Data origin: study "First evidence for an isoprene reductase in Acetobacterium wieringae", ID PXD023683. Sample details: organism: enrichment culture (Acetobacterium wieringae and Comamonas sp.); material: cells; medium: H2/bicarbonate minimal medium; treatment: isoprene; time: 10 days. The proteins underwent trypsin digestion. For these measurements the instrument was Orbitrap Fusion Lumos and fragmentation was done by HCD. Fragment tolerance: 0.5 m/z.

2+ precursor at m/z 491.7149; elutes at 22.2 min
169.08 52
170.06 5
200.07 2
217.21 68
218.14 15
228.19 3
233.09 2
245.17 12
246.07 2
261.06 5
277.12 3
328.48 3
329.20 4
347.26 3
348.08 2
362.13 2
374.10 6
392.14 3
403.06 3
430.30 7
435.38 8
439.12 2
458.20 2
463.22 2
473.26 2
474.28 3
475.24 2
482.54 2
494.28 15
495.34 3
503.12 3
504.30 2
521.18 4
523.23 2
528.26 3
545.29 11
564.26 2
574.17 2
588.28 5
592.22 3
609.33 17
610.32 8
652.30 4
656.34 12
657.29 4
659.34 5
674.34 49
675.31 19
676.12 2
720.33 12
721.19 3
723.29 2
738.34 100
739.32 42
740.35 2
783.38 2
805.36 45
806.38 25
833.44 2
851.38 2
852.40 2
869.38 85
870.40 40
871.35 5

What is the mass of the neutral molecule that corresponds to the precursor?
In daltons, 981.415, from (m/z − 1.00728) × 2.

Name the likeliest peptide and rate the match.
IMEDM[+15.9949]EAK
Probability: 0.99

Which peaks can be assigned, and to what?
- 218.14: y2+
- 347.26: y3+
- 494.28: y4+
- 609.33: y5+
- 738.34: y6+
- 869.38: y7+
- 435.38: y7++
- 245.17: b2+
- 329.20: y3-H2O+
- 592.22: y5-NH3+
- 720.33: y6-H2O+
- 851.38: y7-H2O+
- 217.21: a2+
- 495.34: y4+ isotope
- 610.32: y5+ isotope
- 721.19: y6-H2O+ isotope
- 739.32: y6+ isotope
- 870.40: y7+ isotope

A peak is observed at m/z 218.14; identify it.
That peak, m/z 218.14, is y2+: the last 2 residues (AK), charge 1+.

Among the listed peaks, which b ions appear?
b2.

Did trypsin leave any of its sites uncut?
None were missed.